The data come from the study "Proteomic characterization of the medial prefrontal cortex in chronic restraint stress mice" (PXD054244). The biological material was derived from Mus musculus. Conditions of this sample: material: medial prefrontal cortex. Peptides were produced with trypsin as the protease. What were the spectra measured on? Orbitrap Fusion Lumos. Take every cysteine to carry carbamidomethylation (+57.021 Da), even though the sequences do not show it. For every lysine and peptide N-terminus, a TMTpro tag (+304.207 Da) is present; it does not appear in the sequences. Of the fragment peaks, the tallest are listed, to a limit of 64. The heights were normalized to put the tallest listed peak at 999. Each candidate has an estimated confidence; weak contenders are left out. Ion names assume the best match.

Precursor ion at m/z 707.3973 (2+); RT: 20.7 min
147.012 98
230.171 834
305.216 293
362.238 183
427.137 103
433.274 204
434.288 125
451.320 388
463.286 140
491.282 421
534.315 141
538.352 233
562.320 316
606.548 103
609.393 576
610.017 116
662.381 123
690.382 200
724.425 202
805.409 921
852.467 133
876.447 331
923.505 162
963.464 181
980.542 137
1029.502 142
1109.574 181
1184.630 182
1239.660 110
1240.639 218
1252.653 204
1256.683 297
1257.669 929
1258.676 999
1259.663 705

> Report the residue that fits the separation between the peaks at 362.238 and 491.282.
Observed difference: 129.044. Matching residue: glutamate (E). Residue mass: 129.043.

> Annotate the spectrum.
y1 = 451.320; y2 = 538.352; y3 = 609.393; y4 = 724.425; y5 = 852.467; y6 = 923.505; b1 = 362.238; b2 = 491.282; b3 = 562.320; b4 = 690.382; b5 = 805.409; b6 = 876.447; b7 = 963.464; y1-NH3 = 434.288; a2 = 463.286; a3 = 534.315; a4 = 662.381; cleaved tag = 305.216

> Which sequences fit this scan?
GEAQDASK 99%

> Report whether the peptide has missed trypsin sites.
None present.

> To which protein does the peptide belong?
Splicing factor 45 (Rbm17, Q8JZX4), residues 286 to 293.

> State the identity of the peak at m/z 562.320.
Ion: b3. m/z: 562.320. Corresponds to the first 3 residues (GEA), charge 1+.

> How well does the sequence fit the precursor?
By calculation the m/z is 707.3951, which means an error of +3.1 ppm.